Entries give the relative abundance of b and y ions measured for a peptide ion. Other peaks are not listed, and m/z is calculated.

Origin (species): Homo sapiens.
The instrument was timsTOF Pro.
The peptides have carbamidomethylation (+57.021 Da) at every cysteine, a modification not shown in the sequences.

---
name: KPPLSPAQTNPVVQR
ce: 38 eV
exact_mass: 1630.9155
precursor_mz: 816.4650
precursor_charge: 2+
mzs: [226.155, 303.178, 436.292, 523.324, 598.367, 620.377, 712.410, 920.520, 941.516, 1109.606, 1131.616, 1196.638, 1329.753, 1406.775]
intensities: [863, 423, 660, 965, 830, 576, 677, 406, 203, 694, 169, 999, 390, 372]
assignment: ["b2", "y2", "b4", "b5", "y5", "b6", "y6", "b9", "y8", "y10", "b11", "y11", "b13", "y13"]

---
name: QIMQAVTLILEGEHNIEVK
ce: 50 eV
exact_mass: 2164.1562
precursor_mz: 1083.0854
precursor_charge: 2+
mzs: [242.150, 373.190, 375.224, 488.308, 501.249, 572.286, 602.351, 671.354, 739.410, 772.402, 925.474, 998.570, 1111.654, 1167.600, 1280.684, 1494.816, 1664.922]
intensities: [999, 262, 337, 150, 325, 312, 275, 824, 537, 262, 487, 524, 125, 125, 125, 137, 125]
assignment: ["b2", "b3", "y3", "y4", "b4", "b5", "y5", "b6", "y6", "b7", "y8", "b9", "b10", "y10", "y11", "y13", "y15"]

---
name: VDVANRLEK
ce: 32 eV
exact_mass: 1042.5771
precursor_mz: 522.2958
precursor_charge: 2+
mzs: [215.103, 276.155, 314.171, 385.208, 389.239, 499.251, 545.341, 655.352, 659.383, 730.421, 768.436, 829.489, 897.479, 944.516]
intensities: [148, 191, 55, 141, 62, 184, 134, 74, 531, 999, 194, 523, 122, 303]
assignment: ["b2", "y2", "b3", "b4", "y3", "b5", "y4", "b6", "y5", "y6", "b7", "y7", "b8", "y8"]

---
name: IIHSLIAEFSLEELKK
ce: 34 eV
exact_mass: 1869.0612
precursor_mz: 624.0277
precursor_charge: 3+
mzs: [275.208, 323.692, 364.234, 380.234, 388.292, 423.750, 439.261, 451.266, 497.284, 517.334, 556.311, 561.806, 564.350, 597.324, 646.377, 653.866, 677.434, 748.472, 753.924, 759.461, 798.438, 822.454, 846.493, 877.514, 993.562, 1024.583, 1111.615, 1122.604, 1193.641]
intensities: [500, 574, 716, 378, 182, 351, 263, 716, 621, 412, 149, 358, 999, 338, 742, 277, 898, 304, 324, 614, 257, 310, 317, 317, 250, 277, 81, 385, 162]
assignment: ["y2", "y5++", "b3", "y6++", "y3", "y7++", "b8++", "b4", "y8++", "y4", "b10++", "y9++", "b5", "y10++", "y5", "y11++", "b6", "b7", "y13++", "y6", "b14++", "y14++", "y7", "b8", "y8", "b9", "b10", "y9", "y10"]

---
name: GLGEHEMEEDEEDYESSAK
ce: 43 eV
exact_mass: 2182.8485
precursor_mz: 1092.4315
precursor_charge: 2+
mzs: [392.214, 494.236, 521.257, 623.278, 684.320, 754.319, 883.361, 928.389, 1057.432, 1127.431, 1172.459, 1385.516]
intensities: [797, 756, 554, 702, 283, 999, 135, 283, 405, 567, 635, 162]
assignment: ["y4", "b5", "y5", "b6", "y6", "b7", "b8", "y8", "y9", "b10", "y10", "b12"]

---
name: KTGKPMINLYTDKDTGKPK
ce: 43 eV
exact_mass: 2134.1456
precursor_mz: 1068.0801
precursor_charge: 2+
mzs: [287.171, 415.266, 756.444, 773.452, 870.487, 989.526, 1379.717]
intensities: [492, 999, 373, 656, 313, 522, 358]
assignment: ["b3", "b4", "b7", "y7", "b8", "y9", "y12"]

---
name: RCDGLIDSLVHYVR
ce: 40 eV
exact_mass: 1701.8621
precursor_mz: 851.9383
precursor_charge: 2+
mzs: [317.139, 432.166, 437.251, 489.187, 574.310, 602.271, 673.378, 715.356, 830.383, 873.494, 1030.499, 1129.567, 1271.711]
intensities: [573, 749, 426, 485, 338, 632, 338, 749, 999, 764, 191, 411, 294]
assignment: ["b2", "b3", "y3", "b4", "y4", "b5", "y5", "b6", "b7", "y7", "b9", "b10", "y11"]